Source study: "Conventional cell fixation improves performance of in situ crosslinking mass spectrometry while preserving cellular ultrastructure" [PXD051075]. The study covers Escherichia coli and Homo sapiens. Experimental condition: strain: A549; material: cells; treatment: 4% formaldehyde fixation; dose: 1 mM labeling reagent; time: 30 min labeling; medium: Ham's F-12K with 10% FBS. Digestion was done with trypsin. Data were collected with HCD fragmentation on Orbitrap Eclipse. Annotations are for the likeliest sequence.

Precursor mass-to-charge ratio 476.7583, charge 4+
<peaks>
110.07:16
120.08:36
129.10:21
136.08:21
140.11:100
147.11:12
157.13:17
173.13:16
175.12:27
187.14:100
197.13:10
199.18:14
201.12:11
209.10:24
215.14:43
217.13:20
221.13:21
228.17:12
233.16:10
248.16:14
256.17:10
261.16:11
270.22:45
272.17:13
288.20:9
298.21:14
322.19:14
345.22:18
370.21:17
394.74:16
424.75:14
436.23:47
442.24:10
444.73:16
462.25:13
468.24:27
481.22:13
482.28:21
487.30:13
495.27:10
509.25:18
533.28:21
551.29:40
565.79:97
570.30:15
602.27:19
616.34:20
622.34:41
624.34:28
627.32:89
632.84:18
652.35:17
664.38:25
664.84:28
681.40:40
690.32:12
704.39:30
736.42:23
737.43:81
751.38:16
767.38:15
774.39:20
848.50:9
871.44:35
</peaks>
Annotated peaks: {"110.07": "immonium H", "120.08": "immonium F", "129.10": "y1-18", "147.11": "y1", "201.12": "y2-17", "209.10": "b2", "322.19": "b3", "370.21": "K[Propionyl]AN internal", "424.75": "b8^2", "436.23": "y9^2", "442.24": "y4", "462.25": "b5-18", "533.28": "b6-18", "551.29": "b6", "570.30": "y6", "627.32": "y7", "664.38": "b7", "774.39": "y8", "848.50": "b8", "871.44": "y9"}
Putative peptide: AHLGTALK[Propionyl]ANPFGGASHAK
Confidence in the match: 90%
Modified residues: propionylation on K8 | Elemental formula: C85H134N26O24 | Calculated monoisotopic mass: 1903.0064 Da | Intensity explained: 30% | Backbone bonds with an ion: 11 of 18 | Protein match: Small ribosomal subunit protein uS12 (RPS23, P62266) | Residues: 30-48 | Neutral mass: 1903.004 Da